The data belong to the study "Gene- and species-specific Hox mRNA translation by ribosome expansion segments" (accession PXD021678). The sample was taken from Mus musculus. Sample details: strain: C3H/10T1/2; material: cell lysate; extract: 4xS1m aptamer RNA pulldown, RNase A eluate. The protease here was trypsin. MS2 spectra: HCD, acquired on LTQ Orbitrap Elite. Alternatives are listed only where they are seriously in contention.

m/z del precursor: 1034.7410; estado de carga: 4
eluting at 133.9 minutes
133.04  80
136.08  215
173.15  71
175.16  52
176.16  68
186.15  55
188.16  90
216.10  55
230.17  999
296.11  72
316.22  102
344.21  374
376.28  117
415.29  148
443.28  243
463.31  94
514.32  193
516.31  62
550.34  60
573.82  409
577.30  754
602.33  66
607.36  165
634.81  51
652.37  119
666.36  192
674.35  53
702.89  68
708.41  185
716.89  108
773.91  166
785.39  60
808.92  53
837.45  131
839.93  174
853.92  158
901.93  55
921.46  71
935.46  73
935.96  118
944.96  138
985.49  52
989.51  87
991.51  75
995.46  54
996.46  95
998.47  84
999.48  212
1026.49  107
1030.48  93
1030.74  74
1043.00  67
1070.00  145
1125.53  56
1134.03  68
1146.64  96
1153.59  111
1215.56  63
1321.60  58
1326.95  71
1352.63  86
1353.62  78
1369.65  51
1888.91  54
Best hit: [TMT6plex]-NVAC[Carbamidomethyl]K[TMT6plex]N[Deamidated]GQTNC[Carbamidomethyl]YQSYSTMSITDC[Carbamidomethyl]RETGSSK[TMT6plex] (very strong)
Elemental formula: C160[13C]12H278N45[15N]3O61S4 | Mass error: +0.6 ppm | Share of listed intensity explained: 80% | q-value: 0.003 | Species: Bos taurus | Neutral mass: 4134.935 Da
Identified fragments:
133.04  80 = imm(C(cam))
136.08  215 = imm(Y)
173.15  71 = none
175.16  52 = none
176.16  68 = none
186.15  55 = none
188.16  90 = none
216.10  55 = internal TN
230.17  999 = whole tag
296.11  72 = none
316.22  102 = a1
344.21  374 = b1
376.28  117 = y1
415.29  148 = a2
443.28  243 = b2
463.31  94 = y2
514.32  193 = b3
516.31  62 = b5++
550.34  60 = y3
573.82  409 = b6++
577.30  754 = y8++
602.33  66 = b7++
607.36  165 = y4
634.81  51 = y9++
652.37  119 = none
666.36  192 = b8++
674.35  53 = b4
702.89  68 = none
708.41  185 = y5
716.89  108 = b9++
773.91  166 = b10++
785.39  60 = y12++
808.92  53 = none
837.45  131 = y6
839.93  174 = none
853.92  158 = b11++
901.93  55 = none
921.46  71 = none
935.46  73 = b12++
935.96  118 = y15-H2O++
944.96  138 = y15++
985.49  52 = none
989.51  87 = none
991.51  75 = none
995.46  54 = none
996.46  95 = none
998.47  84 = none
999.48  212 = b13++
1026.49  107 = y16++
1030.48  93 = parent-NH3++++
1030.74  74 = parent-NH3++++ M+1
1043.00  67 = b14++
1070.00  145 = y17++
1125.53  56 = none
1134.03  68 = y18++
1146.64  96 = b6
1153.59  111 = y8
1215.56  63 = y19++
1321.60  58 = none
1326.95  71 = none
1352.63  86 = y10-NH3
1353.62  78 = none
1369.65  51 = y10
1888.91  54 = y15